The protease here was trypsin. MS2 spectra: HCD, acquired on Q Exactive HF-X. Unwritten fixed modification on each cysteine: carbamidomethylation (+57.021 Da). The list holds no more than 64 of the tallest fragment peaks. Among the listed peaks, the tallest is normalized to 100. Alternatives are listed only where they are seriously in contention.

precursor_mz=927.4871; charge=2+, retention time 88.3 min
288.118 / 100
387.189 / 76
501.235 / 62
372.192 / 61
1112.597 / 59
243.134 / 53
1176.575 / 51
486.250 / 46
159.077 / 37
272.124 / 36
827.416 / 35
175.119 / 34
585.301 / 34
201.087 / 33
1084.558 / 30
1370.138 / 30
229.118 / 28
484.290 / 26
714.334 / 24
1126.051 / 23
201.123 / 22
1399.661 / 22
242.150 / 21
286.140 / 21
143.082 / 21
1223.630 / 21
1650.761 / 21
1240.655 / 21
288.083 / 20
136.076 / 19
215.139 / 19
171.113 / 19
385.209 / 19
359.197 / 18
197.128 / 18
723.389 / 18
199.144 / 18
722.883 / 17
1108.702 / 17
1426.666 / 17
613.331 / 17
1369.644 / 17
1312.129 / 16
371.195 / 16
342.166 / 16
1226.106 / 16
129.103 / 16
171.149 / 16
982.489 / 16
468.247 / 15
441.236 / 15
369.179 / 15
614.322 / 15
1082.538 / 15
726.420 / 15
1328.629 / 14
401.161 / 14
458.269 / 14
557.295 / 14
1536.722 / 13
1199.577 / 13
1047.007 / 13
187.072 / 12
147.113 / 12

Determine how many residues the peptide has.
Length: 16 residues.

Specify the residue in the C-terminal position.
Lysine (K)

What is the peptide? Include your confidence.
- [Gln->pyro-Glu]-QFLELQGETVLEHSLK - 0.99

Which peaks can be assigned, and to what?
- b4, 501.235
- b3, 372.192
- y10, 1112.597
- y4, 484.290
- b11-H2O, 1223.630
- y11, 1240.655
- y5, 613.331
- y1-H2O, 129.103
- b5, 614.322
- y6, 726.420
- y1, 147.113

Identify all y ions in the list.
y1, y4, y5, y6, y10 and y11.

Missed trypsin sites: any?
No, none.

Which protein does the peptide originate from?
2-C-methyl-D-erythritol 4-phosphate cytidylyltransferase, chloroplastic (CMS, D7G3Q7), residues 79 to 94.